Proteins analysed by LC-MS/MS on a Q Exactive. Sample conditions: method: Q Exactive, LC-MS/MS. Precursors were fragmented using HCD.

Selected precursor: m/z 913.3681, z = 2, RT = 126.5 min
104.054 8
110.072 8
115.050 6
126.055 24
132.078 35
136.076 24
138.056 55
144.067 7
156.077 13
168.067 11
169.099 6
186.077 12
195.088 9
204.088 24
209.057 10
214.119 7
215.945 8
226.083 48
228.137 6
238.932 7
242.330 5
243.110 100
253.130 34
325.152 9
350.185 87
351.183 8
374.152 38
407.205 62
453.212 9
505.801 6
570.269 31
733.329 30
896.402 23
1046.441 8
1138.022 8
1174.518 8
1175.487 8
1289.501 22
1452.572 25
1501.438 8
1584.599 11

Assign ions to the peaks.
y1 +H (156.077), y2 +P (253.130), y3 +P (350.185), y4 +G (407.205), y5 +Y (570.269), y6 +Y (733.329), y7 +Y (896.402), y10 +DDY (1289.501), y11 +Y (1452.572), b2 +NQ (243.110), b3 +M (374.152), b2-NH3 (226.083), imm(M) (104.054), imm(H) (110.072), imm(Y) (136.076)

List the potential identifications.
1. NQMYDDYYYYGPPH - 0.99

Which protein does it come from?
Heterogeneous nuclear ribonucleoprotein Q (SYNCRIP, O60506), residues 425 to 438.

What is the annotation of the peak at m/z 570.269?
m/z 570.269 corresponds to y5, i.e. the last 5 residues (YGPPH), charge 1+.

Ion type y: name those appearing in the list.
y1, y2, y3, y4, y5, y6, y7, y10 and y11.